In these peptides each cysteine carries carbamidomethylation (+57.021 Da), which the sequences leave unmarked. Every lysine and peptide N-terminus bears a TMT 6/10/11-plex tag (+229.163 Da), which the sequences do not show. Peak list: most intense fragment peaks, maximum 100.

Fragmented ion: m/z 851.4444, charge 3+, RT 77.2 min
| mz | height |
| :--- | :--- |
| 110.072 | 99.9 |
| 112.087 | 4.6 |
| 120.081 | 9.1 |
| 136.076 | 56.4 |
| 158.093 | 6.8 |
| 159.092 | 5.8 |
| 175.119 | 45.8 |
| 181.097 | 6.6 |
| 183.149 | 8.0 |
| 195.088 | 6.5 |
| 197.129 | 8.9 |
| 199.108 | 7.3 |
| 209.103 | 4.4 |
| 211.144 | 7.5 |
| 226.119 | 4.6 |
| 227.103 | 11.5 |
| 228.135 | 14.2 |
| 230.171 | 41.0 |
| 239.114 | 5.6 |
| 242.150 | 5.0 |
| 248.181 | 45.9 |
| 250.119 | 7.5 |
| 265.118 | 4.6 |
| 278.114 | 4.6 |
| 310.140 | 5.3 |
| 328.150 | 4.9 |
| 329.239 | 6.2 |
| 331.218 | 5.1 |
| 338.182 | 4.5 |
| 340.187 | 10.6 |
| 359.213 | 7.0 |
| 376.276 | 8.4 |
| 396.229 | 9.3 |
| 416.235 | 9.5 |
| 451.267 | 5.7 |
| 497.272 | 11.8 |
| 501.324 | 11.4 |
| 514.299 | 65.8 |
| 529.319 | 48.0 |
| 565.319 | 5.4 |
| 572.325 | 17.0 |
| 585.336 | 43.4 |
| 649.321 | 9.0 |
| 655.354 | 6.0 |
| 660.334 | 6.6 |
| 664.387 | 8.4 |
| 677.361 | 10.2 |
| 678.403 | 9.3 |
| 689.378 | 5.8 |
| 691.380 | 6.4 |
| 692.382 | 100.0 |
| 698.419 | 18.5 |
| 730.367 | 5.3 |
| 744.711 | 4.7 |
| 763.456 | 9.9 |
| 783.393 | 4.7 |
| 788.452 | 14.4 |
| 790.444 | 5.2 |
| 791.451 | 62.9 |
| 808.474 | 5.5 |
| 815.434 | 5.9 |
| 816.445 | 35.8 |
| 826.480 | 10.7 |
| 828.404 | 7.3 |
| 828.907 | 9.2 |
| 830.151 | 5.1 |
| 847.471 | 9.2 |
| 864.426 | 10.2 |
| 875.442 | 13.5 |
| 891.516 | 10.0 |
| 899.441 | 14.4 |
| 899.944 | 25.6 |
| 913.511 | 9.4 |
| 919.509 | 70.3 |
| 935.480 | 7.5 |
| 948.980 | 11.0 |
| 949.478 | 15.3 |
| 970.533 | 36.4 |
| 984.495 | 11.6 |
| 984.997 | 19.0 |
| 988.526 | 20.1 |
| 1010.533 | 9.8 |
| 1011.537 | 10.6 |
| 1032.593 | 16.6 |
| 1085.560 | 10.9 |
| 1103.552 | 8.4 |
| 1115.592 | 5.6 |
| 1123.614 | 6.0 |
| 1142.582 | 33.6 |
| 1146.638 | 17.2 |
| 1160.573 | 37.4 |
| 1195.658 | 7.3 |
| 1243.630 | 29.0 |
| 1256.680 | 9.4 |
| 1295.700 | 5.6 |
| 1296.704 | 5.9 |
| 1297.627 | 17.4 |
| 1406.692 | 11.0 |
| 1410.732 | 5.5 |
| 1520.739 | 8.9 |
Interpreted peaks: y1+ 175.119; y4+ 514.299; y5+ 585.336; y6+ 698.419; y7+ 826.480; y8+ 913.511; y9+ 970.533; y10+ 1085.560; y11+ 1142.582; y12+ 1243.630; y13+ 1406.692; y14+ 1520.739; b1+ 359.213; b2+ 416.235; b3+ 529.319; b4+ 692.382; b5+ 791.451; b6+ 919.509; b7+ 1032.593; b8+ 1146.638; y1-NH3+ 158.093; y4-NH3+ 497.272; y7-H2O+ 808.474; a1+ 331.218; a3+ 501.324; a4+ 664.387; a5+ 763.456; a6+ 891.516; int. PL-CO 183.149; int. PL 211.144; int. VQ 228.135; int. QI 242.150; int. NY-CO 250.119; int. YT 265.118; int. NY 278.114; int. PLE 340.187; immonium R-NH3 112.087; immonium Y 136.076; intact tag 230.171
Sequences that fit:
#1 EGIYVQINYTGDGSQIAPLER	almost certain
Modified residues: only the fixed ones
Formula: C110[13C]4H179N28[15N]O37
Precursor error: -0.3 ppm
Bonds covered: 18 of 20
Observed mass: 2551.311 Da
Order not shown by the fragments: P18-E20
Looks chimeric with: VGEGPFPTELHGDIGELLCQR [z=3] - b4+ 572.325; y5+ 689.378; b6+ 816.445; y7+ 875.442; y8+ 988.526; y9+ 1103.552; y10+ 1160.573; b10+ 1256.680; y11+ 1297.627

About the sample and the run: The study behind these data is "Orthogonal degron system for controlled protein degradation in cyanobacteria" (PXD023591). Origin (species): Synechococcus elongatus PCC 7942 = FACHB-805. The study installs and optimizes an orthogonal degron system for inducible, controlled protein degradation in the cyanobacterium Synechococcus elongatus PCC 7942. Proteome-wide effects were assessed by TMT-labelled quantitative proteomics comparing uninduced cultures with cultures induced for 2 h and 4 h, three replicates each, all multiplexed in one run. Protease: trypsin.